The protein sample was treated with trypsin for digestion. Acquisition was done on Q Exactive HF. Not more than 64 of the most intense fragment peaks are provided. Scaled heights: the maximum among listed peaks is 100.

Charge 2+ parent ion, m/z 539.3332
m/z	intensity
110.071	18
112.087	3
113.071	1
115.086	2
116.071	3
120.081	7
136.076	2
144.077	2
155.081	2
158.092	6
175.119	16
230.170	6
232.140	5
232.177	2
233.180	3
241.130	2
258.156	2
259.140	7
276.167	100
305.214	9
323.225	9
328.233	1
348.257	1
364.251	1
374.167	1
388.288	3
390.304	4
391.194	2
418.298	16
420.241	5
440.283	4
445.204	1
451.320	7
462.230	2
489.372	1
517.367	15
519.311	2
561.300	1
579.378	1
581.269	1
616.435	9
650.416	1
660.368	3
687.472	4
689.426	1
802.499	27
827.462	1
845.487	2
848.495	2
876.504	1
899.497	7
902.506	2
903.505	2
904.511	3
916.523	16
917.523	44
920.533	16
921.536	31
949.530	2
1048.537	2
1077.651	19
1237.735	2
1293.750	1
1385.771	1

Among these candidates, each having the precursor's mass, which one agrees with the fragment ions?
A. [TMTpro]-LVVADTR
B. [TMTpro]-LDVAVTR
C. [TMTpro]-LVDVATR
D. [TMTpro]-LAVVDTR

A, [TMTpro]-LVVADTR. b and y ions matched to peaks: 11 for A, 5 for B, 7 for C and 7 for D.

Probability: 0.99
Interpreted peaks: 112.087 Imm-R-NH3, 158.092 y1-NH3, 175.119 y1, 258.156 y2-H2O, 259.140 y2-NH3, 276.167 y2, 305.214 tag ion, 374.167 y3-NH3, 390.304 a1, 391.194 y3, 418.298 b1, 445.204 y4-NH3, 462.230 y4, 489.372 a2, 517.367 b2, 561.300 y5, 616.435 b3, 660.368 y6, 687.472 b4, 802.499 b5, 1077.651 p